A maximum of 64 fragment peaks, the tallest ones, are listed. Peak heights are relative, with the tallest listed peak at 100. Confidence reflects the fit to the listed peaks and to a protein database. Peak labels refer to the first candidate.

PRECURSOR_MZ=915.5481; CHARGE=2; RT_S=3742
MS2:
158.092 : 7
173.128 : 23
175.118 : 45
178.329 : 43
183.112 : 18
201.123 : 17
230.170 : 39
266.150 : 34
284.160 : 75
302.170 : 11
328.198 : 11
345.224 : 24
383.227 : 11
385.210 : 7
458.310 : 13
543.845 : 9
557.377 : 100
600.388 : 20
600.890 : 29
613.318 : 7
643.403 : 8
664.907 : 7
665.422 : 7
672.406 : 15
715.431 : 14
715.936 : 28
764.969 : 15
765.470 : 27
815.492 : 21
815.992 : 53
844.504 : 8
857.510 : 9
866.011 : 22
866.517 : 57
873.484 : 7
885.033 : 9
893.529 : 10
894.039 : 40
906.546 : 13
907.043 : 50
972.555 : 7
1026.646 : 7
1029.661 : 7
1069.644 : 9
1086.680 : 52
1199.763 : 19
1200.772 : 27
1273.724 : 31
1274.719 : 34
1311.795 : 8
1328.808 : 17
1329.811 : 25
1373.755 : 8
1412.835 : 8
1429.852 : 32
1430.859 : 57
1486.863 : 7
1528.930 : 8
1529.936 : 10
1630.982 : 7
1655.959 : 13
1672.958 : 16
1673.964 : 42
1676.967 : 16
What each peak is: 175.118 [y(1) +R] | 345.224 [y(3) +GL] | 458.310 [y(4) +I] | 557.377 [y(5) +V] | 672.406 [y(6) +D] | 1029.661 [y(7) +K[TMT6plex]] | 1086.680 [y(8) +G] | 543.845 [y(8)++] | 1199.763 [y(9) +I] | 600.388 [y(9)++] | 1328.808 [y(10) +E] | 664.907 [y(10)++] | 1429.852 [y(11) +T] | 715.431 [y(11)++] | 1528.930 [y(12) +V] | 764.969 [y(12)++] | 815.492 [y(13)++ +T] | 866.011 [y(14)++ +T] | 201.123 [b(2) +VT] | 302.170 [b(3) +T] | 1273.724 [b(10)] | 1655.959 [b(14)] | 158.092 [y(1)-NH3] | 328.198 [y(3)-NH3] | 1069.644 [y(8)-NH3] | 1311.795 [y(10)-NH3] | 1412.835 [y(11)-NH3] | 857.510 [y(14)-NH3++] | 183.112 [b(2)-H2O] | 284.160 [b(3)-H2O] | 383.227 [b(4)-H2O] | 613.318 [b(6)-H2O] | 173.128 [a(2)] | 906.546 [parent-H2O++] | 907.043 [parent-NH3++] | 385.210 [int. DVIG] | 230.170 [whole tag] | 600.890 [y(9)++ 13C] | 765.470 [y(12)++ 13C] | 1200.772 [y(9) 13C] | 1274.719 [b(10) 13C] | 1329.811 [y(10) 13C] | 1529.936 [y(12) 13C]
Proposed peptide: VTTVTEIGK[TMT6plex]DVIGLR (very high)
PTMs: a TMT 6/10/11-plex tag on K9 | Chemical formula: C78[13C]4H145N20[15N]O25 | Theoretical neutral mass: 1829.0825 Da | Share of listed intensity explained: 67% | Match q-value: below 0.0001 | From protein: Coatomer subunit alpha (COPA, P53621) | Location: 1203-1217 | Residues whose order the peaks leave open: G13-L14

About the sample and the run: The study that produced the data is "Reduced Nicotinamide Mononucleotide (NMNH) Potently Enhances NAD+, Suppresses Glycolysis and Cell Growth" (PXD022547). The sample is from Homo sapiens. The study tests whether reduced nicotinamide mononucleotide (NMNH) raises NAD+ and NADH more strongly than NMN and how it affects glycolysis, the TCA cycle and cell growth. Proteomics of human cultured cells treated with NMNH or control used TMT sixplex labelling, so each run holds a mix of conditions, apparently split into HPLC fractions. Recorded for this sample: material: cultured cells. Protein digestion was performed with trypsin. Instrument: Orbitrap Fusion Lumos, HCD.